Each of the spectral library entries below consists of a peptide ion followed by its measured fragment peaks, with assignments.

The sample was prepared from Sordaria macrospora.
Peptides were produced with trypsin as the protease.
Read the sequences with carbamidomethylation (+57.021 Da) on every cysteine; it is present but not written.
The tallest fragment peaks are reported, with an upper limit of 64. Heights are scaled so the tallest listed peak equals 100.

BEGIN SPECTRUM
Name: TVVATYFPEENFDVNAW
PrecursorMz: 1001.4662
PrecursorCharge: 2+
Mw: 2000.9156
#mz,INTENSITY %,Annotation
148.033,7,
159.092,17,imm(W)
167.292,7,
169.098,7,
173.129,45,a2+
186.087,16,
187.107,11,
188.071,63,
201.123,79,b2+
205.097,53,y1+
209.396,8,
218.330,8,
228.135,8,
254.152,13,int. VAT-H2O
272.161,16,int. VAT
276.134,45,y2+
285.158,8,
300.191,22,b3+
301.789,26,
303.171,10,
315.177,21,
318.145,13,
353.220,16,b4-H2O+
356.143,34,int. PEE
371.226,21,b4+
390.174,11,y3+
436.260,11,
454.266,15,b5-H2O+
470.187,22,int. PEEN
472.276,11,b5+
518.260,12,
599.324,20,
617.337,18,
665.330,15,
714.265,11,
732.281,100,int. PEENFD
764.397,24,b7-H2O+
782.411,13,b7+
806.368,13,
831.338,18,
879.346,18,
880.339,11,
945.394,12,
1016.435,51,
1056.444,12,
1164.504,12,
END SPECTRUM
Conf.: firm

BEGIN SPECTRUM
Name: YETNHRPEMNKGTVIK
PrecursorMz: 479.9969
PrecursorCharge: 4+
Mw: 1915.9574
#mz,INTENSITY %,Annotation
136.069,100,
137.080,13,
140.070,3,
147.044,7,
147.113,52,y1+
173.128,3,int. TV-CO
185.165,6,
201.123,4,int. TV
202.086,19,
216.098,6,int. TN
226.119,7,
240.135,11,
260.197,28,y2+
265.118,80,a2+
293.113,29,b2+
359.264,6,y3+
446.896,4,
460.314,6,y4+
464.219,4,
470.928,4,
471.249,3,
483.910,4,
484.593,3,
499.321,6,y5-H2O+
509.260,7,int. TNHR
514.238,7,b8++
517.336,29,y5+
521.603,7,
531.273,3,
542.625,23,
544.266,12,
546.751,3,
559.305,4,
579.636,28,
580.264,3,
602.276,6,
606.803,5,
620.291,4,
637.370,4,
638.300,6,
645.277,3,
645.428,5,y6+
663.327,11,
683.839,4,
705.888,5,
762.404,3,y13++
762.908,7,
983.451,3,
1165.549,6,
1349.653,10,
1409.765,33,y12+
1476.693,8,
1478.721,4,
1590.787,7,
1607.832,31,y14-NH3+
1612.756,15,
1624.857,50,y14+
1718.866,27,
1725.841,9,
1735.889,46,y15-H2O+
1753.879,41,
1882.926,7,
1899.941,17,
1916.991,36,
END SPECTRUM
Conf.: firm

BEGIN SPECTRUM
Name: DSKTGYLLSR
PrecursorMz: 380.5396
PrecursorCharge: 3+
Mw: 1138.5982
#mz,INTENSITY %,Annotation
84.045,4,
84.081,26,imm(K-NH3)
86.097,100,imm(L/I)
88.039,7,a1+
102.055,5,
110.071,6,
116.071,2,
120.081,8,
129.102,21,
130.050,2,
130.061,3,
136.076,24,imm(Y)
147.113,3,
158.093,6,y1-NH3+
166.061,2,
175.071,5,a2+
175.119,25,y1+
183.149,4,
185.165,8,
188.120,3,y3++
199.179,5,
211.145,2,
216.134,2,int. SK
220.109,2,
226.119,2,
237.135,5,
244.665,1,y4++
245.123,10,
247.145,3,
251.151,2,
262.151,46,y2+
288.203,5,
295.137,4,
322.139,5,int. TGY
340.198,3,
346.684,1,
350.220,1,
357.224,8,y3-H2O+
358.209,4,y3-NH3+
370.174,3,
375.235,90,y3+
388.293,1,
396.190,2,
401.240,2,
414.202,1,b4-H2O+
417.245,1,
422.242,3,
432.222,3,
450.236,6,int. KTGY
471.221,4,b5-H2O+
488.324,22,y4+
489.232,5,b5+
505.240,6,
509.271,2,
516.350,4,
519.262,1,
563.317,1,
616.276,3,
624.298,13,a6+
634.282,12,b6-H2O+
652.294,18,b6+
708.405,4,y6+
765.382,2,b7+
809.450,3,y7+
END SPECTRUM
Conf.: firm